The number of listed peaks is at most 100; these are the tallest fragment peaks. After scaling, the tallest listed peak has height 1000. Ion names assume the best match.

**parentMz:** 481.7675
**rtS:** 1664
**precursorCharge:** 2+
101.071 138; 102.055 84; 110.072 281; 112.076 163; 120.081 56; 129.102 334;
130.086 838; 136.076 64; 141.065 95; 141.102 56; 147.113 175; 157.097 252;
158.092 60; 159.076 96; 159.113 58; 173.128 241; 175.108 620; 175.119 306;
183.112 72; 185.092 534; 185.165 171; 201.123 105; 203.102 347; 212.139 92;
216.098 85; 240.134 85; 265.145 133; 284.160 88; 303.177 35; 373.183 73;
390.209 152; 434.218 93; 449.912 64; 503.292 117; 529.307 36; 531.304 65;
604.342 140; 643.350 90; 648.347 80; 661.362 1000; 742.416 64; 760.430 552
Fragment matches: 175.12: y1 +R, 303.18: y2 +Q, 390.21: y3 +S, 503.29: y4 +L, 604.34: y5 +T, 661.36: y6 +G, 760.43: y7 +V, 203.10: b2 +TT, 158.09: y1-NH3, 373.18: y3-NH3, 643.35: y6-H2O, 742.42: y7-H2O, 185.09: b2-H2O, 284.16: b3-H2O, 175.11: a2, 129.10: internal VG-CO, 141.07: internal GT-H2O, 157.10: internal VG, 159.08: internal GT, 173.13: internal TV-CO, 183.11: internal TV-H2O, 201.12: internal TV, 216.10: internal SQ, 101.07: immonium Q
Suggested sequence: TTVGTLSQR
Conf.: 99%
PTMs: none; Chemical formula: C39H71N13O15; Calculated monoisotopic mass: 961.5193 Da; Intensity explained: 68%; Bond coverage: 7 of 8; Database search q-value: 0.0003; Residues the ladder does not order: none

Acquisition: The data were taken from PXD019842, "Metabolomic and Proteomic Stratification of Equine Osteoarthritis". The material is from Equus caballus. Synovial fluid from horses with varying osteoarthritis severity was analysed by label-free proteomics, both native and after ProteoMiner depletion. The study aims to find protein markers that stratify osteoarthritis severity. Experimental condition: material: synovial fluid; extract: ProteoMiner depleted. The proteins were cleaved with trypsin. Tandem mass spectra were obtained on Q Exactive.